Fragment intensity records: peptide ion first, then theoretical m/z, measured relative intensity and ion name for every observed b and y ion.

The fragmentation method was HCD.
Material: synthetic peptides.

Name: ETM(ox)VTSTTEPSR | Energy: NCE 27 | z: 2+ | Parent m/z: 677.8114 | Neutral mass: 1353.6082
mz	Relative intensity	label
175.119	2	y1
231.098	3	b2
262.151	1	y2
359.204	50	y3
378.133	19	b3
439.714	1	y8^2+
477.201	7	b4
488.246	14	y4
489.249	3	y9^2+
562.766	11	y10^2+
578.249	5	b5
589.294	19	y5
613.290	4	y11^2+
665.281	1	b6
690.342	25	y6
766.329	1	b7
777.374	65	y7
867.376	1	b8
878.421	100	y8
977.490	29	y9
996.419	1	b9
1124.525	5	y10

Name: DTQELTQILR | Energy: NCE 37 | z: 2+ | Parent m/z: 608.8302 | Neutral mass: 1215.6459
mz	Relative intensity	label
175.119	30	y1
217.082	14	b2
288.203	23	y2
345.140	9	b3
401.287	19	y3
474.183	12	b4
529.346	28	y4
630.393	100	y5
743.477	89	y6
872.520	89	y7
1000.579	35	y8

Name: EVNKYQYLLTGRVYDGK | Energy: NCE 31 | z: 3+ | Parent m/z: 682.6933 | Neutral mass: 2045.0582
mz	Relative intensity	label
147.113	16	y1
204.134	100	y2
229.118	15	b2
319.161	12	y3
343.161	5	b3
381.693	2	b6^2+
397.711	1	y7^2+
448.235	10	y8^2+
463.224	6	b7^2+
471.256	3	b4
482.225	5	y4
504.777	9	y9^2+
561.319	6	y10^2+
581.293	3	y5
634.320	11	b5
642.851	14	y11^2+
706.880	16	y12^2+
733.394	3	b12^2+
737.394	2	y6
762.378	14	b6
782.928	3	b13^2+
788.412	50	y13^2+
794.416	17	y7
852.459	21	y14^2+
864.459	3	b14^2+
895.463	43	y8
909.481	31	y15^2+
921.973	27	b15^2+
925.441	13	b7
950.484	4	b16^2+
959.015	2	y16^2+
1008.547	32	y9
1038.526	6	b8
1121.631	12	y10
1284.695	8	y11
1412.753	2	y12

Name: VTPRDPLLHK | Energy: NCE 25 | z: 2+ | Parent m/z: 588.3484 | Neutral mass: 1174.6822
mz	Relative intensity	label
201.123	7	b2
284.172	35	y2
397.256	6	y3
488.290	32	y8^2+
515.296	73	b9^2+
538.814	6	y9^2+
569.304	100	b5
607.393	82	y5
779.441	13	b7
892.525	76	b8
975.573	14	y8
1029.584	13	b9
1076.621	4	y9